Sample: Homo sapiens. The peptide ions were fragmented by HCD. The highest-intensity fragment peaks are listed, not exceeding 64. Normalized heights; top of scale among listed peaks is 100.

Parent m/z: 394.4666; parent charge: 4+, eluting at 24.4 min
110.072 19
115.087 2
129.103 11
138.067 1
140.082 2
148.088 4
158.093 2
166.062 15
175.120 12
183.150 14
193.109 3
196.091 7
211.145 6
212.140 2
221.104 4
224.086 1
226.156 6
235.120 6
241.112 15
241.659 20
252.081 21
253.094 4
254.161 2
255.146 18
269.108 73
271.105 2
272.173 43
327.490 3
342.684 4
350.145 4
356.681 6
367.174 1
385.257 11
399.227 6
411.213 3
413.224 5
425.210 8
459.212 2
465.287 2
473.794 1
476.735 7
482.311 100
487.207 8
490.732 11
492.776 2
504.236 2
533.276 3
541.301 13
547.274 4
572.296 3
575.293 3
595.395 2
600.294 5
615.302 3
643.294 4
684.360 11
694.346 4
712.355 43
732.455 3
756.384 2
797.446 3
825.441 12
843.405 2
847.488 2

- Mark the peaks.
  m/z 175.120: y1 +R
m/z 272.173: y2 +P
m/z 385.257: y3 +L
m/z 482.311: y4 +P
m/z 241.659: y4++
m/z 595.395: y5 +I
m/z 732.455: y6 +H
m/z 847.488: y7 +D
m/z 492.776: y8++ +H
m/z 541.301: y9++ +P
m/z 269.108: b2 +MH
m/z 490.732: b8++
m/z 327.490: b8+++
m/z 547.274: b9++ +I
m/z 158.093: y1-NH3
m/z 254.161: y2-H2O
m/z 255.146: y2-NH3
m/z 465.287: y4-NH3
m/z 241.112: a2
m/z 183.150: internal-IP-CO
m/z 211.145: internal-IP
m/z 226.156: internal-PK
m/z 235.120: internal-HP
m/z 253.094: internal-HD
m/z 350.145: internal-PHD
m/z 487.207: internal-PHDH
m/z 575.293: internal-PKPHD
m/z 600.294: internal-PHDHI
m/z 712.355: internal-PKPHDH
m/z 110.072: immonium H

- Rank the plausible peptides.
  {"MHPKPHDHIPLPR": "99%"}

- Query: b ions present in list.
  b2, b8 and b9.